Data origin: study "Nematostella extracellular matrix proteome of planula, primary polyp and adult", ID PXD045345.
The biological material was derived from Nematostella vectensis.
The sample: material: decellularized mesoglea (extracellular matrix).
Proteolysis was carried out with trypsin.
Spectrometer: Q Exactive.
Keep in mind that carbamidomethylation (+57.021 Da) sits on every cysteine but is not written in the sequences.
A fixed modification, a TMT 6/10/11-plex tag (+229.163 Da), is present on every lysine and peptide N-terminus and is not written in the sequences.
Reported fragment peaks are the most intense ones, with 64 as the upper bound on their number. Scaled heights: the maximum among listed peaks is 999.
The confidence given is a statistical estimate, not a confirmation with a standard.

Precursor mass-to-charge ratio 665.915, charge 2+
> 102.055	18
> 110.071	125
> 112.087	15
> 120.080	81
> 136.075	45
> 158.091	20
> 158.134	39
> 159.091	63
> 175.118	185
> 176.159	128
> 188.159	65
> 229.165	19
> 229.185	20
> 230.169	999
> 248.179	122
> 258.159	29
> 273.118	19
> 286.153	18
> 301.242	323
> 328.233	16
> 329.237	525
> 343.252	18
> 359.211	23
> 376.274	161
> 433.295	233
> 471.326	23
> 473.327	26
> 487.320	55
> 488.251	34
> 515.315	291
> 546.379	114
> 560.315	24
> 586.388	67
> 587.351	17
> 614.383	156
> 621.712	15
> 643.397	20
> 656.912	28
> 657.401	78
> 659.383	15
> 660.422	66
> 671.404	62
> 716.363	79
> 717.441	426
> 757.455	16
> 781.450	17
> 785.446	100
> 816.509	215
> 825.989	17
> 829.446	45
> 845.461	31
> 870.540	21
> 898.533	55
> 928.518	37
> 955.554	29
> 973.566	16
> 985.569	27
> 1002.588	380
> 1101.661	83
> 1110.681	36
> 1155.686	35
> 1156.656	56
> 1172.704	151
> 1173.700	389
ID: VWVGNLGK [0.99]
Molecular formula: C57[13C]8H105N13[15N]2O14
Calculated mass: 1329.8175 Da
Explained intensity: 68%
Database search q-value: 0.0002
Species: Nematostella vectensis
Neutral mass: 1329.815 Da
Order not shown by the fragments: none
Assigned peaks:
> 102.055	18 <unassigned>
> 110.071	125 <unassigned>
> 112.087	15 <unassigned>
> 120.080	81 <unassigned>
> 136.075	45 <unassigned>
> 158.091	20 <unassigned>
> 158.134	39 <unassigned>
> 159.091	63 <imm W>
> 175.118	185 <unassigned>
> 176.159	128 <unassigned>
> 188.159	65 <unassigned>
> 229.165	19 <unassigned>
> 229.185	20 <unassigned>
> 230.169	999 <intact tag>
> 248.179	122 <unassigned>
> 258.159	29 <internal WV-CO>
> 273.118	19 <unassigned>
> 286.153	18 <internal WV>
> 301.242	323 <a(1)>
> 328.233	16 <unassigned>
> 329.237	525 <b(1)>
> 343.252	18 <unassigned>
> 359.211	23 <unassigned>
> 376.274	161 <y(1)>
> 433.295	233 <y(2)>
> 471.326	23 <unassigned>
> 473.327	26 <unassigned>
> 487.320	55 <a(2)>
> 488.251	34 <unassigned>
> 515.315	291 <b(2)>
> 546.379	114 <y(3)>
> 560.315	24 <unassigned>
> 586.388	67 <a(3)>
> 587.351	17 <unassigned>
> 614.383	156 <b(3)>
> 621.712	15 <unassigned>
> 643.397	20 <y(4)-NH3>
> 656.912	28 <prec-H2O++>
> 657.401	78 <prec-NH3++>
> 659.383	15 <unassigned>
> 660.422	66 <y(4)>
> 671.404	62 <b(4)>
> 716.363	79 <unassigned>
> 717.441	426 <y(5)>
> 757.455	16 <a(5)>
> 781.450	17 <unassigned>
> 785.446	100 <b(5)>
> 816.509	215 <y(6)>
> 825.989	17 <unassigned>
> 829.446	45 <unassigned>
> 845.461	31 <unassigned>
> 870.540	21 <a(6)>
> 898.533	55 <b(6)>
> 928.518	37 <unassigned>
> 955.554	29 <b(7)>
> 973.566	16 <unassigned>
> 985.569	27 <y(7)-NH3>
> 1002.588	380 <y(7)>
> 1101.661	83 <unassigned>
> 1110.681	36 <unassigned>
> 1155.686	35 <unassigned>
> 1156.656	56 <unassigned>
> 1172.704	151 <unassigned>
> 1173.700	389 <unassigned>